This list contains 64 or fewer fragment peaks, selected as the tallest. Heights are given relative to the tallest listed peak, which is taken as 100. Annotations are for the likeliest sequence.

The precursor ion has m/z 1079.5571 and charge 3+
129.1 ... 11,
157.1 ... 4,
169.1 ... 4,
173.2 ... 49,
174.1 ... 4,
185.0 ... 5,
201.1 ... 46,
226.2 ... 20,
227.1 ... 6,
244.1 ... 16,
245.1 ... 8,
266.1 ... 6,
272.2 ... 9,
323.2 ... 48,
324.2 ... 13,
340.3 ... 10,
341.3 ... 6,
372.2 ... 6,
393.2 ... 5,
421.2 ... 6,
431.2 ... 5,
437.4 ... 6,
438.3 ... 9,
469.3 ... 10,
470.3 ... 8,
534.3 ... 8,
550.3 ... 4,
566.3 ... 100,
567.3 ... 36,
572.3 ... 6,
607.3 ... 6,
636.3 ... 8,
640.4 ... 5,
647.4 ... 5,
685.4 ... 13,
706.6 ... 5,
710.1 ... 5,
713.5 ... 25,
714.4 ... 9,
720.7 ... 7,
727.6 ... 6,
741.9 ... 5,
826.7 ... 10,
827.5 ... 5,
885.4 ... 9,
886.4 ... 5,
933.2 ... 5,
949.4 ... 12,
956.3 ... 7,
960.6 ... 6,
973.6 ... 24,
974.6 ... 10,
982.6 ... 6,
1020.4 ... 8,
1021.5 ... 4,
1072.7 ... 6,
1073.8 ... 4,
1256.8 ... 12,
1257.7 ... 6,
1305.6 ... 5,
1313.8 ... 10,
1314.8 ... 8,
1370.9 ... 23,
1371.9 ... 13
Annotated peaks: 566.3 [y5], 567.3 [y5 M+1], 713.5 [y6], 973.6 [y8], 1370.9 [y13], 226.2 [y2-H2O], 244.1 [y2], 1371.9 [y13 M+1], 1256.8 [y11], 129.1 [y1-H2O], 469.3 [y4], 1313.8 [y12], 974.6 [y8 M+1], 826.7 [y7], 1314.8 [y12 M+1], 1257.7 [y11 M+1], 1072.7 [y9], 372.2 [y3], 827.5 [y7 M+1], 933.2 [y18++], 1073.8 [y9 M+1]
Assignment: IPK(ac)PST(ph)PPGSSCPPGNILGGPSVFIFPPKPK via the M+1 peak - 0.45; else (ac)-IPKPS(ph)TPPGSSCPPGNILGGPSVFIFPPKPK via the M+1 peak - 0.25; else IPK(ac)PS(ph)TPPGSSCPPGNILGGPSVFIFPPKPK via the M+1 peak - 0.10; else IPK(ac)PSTPPGSS(ph)CPPGNILGGPSVFIFPPKPK via the M+1 peak - 0.10
The doubt is over which residue is modified.
Taxon: Mus musculus
Observed mass: 3235.649 Da (M+1 peak)

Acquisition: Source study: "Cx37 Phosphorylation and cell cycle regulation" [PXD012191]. Origin (species): Mus musculus. The sample: strain: iRin37-WT (rat insulinoma cell line); material: cells, immunoprecipitated Cx37 gel band; genotype: doxycycline-inducible wild type Cx37; time: 24 h doxycycline induction; extract: Cx37 immunoprecipitation, in-gel trypsin digest. Instrument | Orbitrap Fusion Lumos. The fragment scans are low resolution (about ±0.5 m/z).